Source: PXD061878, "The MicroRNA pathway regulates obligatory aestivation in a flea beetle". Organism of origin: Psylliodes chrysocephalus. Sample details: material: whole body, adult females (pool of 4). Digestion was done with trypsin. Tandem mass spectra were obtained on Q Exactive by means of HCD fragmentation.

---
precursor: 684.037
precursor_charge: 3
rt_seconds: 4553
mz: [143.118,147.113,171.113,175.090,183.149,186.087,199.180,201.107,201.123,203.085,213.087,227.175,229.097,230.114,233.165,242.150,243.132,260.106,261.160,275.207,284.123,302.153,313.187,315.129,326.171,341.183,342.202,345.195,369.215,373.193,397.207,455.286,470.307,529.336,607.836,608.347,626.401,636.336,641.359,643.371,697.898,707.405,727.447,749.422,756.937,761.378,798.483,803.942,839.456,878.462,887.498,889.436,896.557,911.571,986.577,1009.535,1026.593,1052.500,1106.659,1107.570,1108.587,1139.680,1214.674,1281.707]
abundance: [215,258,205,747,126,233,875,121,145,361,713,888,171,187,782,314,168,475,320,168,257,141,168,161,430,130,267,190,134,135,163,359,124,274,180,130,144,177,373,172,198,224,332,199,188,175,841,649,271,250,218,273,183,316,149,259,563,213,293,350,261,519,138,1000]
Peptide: AMGLAPDLPEDLYYLIKK, 90%
PTMs: none
Elemental formula: C96H152N20O27S
Intensity explained: 31%
Backbone bonds with an ion: 8 of 17
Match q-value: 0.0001
Order taken from the database: A1-M2, P6-D7, P9-I16
Ion assignments: 1281.71 y10 | 175.09 a2 | 803.94 y13²⁺ | 260.11 b3 | 326.17 internal PDL | 641.36 y10²⁺ | 203.09 b2 | 242.15 internal GLA | 839.46 y14²⁺ | 147.11 y1 | 284.12 internal APD | 697.90 y11²⁺ | 345.20 a4 | 275.21 y2 | 397.21 internal LAPD | 302.15 internal MGL | 373.19 b4